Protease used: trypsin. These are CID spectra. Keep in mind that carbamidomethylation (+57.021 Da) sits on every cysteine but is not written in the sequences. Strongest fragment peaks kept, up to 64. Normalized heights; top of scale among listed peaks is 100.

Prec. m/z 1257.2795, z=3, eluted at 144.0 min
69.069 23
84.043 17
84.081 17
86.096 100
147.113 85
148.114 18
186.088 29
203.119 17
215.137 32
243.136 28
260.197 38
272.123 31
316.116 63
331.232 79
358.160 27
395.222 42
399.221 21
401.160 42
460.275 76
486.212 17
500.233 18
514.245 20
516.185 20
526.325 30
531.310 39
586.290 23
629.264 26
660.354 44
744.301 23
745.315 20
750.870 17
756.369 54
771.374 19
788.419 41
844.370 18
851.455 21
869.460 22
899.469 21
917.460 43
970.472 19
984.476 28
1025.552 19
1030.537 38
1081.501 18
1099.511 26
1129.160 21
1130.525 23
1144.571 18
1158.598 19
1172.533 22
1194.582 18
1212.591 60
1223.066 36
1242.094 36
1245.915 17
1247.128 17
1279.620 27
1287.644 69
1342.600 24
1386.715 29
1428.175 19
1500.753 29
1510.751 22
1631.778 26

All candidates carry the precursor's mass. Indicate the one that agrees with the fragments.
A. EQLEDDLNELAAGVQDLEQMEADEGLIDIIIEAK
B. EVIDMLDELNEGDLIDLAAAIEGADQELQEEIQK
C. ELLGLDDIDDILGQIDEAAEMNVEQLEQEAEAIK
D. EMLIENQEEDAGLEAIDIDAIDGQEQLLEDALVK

C
For the b and y ions, the match counts are 3 for A, 3 for B, 27 for C and 1 for D.

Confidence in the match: very strong, 99%
Marked peaks:
147.113: y1
260.197: y2
331.232: y3
460.275: y4
531.310: y5
660.354: y6
788.419: y7
917.460: y8
1030.537: y9
1158.598: y10
1287.644: y11
1386.715: y12
1500.753: y13
750.870: y13++
1631.778: y14
1130.525: y20++
1194.582: y21++
1223.066: y22++
1279.620: y23++
243.136: b2
526.325: b5
756.369: b7
869.460: b8
984.476: b9
1099.511: b10
1212.591: b11
1510.751: b14
771.374: y7-NH3
395.222: b4-H2O
851.455: b8-H2O
1081.501: b10-H2O
215.137: a2
186.088: internal GQ
272.123: internal EAA
358.160: internal IDE
399.221: internal LGLD
500.233: internal EQLE
84.043: immonium E-H2O
84.081: immonium K-NH3
86.096: immonium L/I